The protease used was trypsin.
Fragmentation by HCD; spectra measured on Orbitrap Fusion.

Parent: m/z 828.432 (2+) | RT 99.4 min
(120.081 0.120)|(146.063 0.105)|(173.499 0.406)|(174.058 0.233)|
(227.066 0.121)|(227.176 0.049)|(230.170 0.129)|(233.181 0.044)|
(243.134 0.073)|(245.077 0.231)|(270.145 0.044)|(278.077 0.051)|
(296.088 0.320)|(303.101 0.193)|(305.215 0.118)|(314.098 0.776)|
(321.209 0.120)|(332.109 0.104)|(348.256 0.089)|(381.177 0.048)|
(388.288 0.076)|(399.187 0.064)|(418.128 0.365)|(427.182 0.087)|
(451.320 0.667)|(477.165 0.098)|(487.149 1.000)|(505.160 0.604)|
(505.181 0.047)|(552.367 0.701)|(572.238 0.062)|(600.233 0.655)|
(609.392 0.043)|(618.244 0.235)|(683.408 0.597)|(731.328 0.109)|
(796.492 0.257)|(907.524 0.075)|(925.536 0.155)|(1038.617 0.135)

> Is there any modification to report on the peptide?
Yes, list acetylation on the N-terminus and a TMTpro tag on K11.

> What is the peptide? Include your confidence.
[Acetyl]-MEDSLLEIMTK[TMTpro] (confidence 0.99)

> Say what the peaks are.
a1 (146.063), b1 (174.058), ED-H2O internal (227.066), LL internal (227.176), LE internal (243.134), ED internal (245.077), b2 (303.101), tag ion (305.215), EDS-H2O internal (314.098), EDS internal (332.109), b3 (418.128), y1 (451.320), a4 (477.165), b4-H2O (487.149), b4 (505.160), y2 (552.367), b5-H2O (600.233), b5 (618.244), y3 (683.408), b6 (731.328), y4 (796.492), y5-H2O (907.524), y5 (925.536), y6 (1038.617)

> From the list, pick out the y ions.
y1, y2, y3, y4, y5 and y6.

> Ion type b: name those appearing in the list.
b1, b2, b3, b4, b5 and b6.

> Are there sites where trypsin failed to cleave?
No.

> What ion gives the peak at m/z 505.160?
What appears at m/z 505.160 is b4, namely the first 4 residues (MEDS), charge 1+.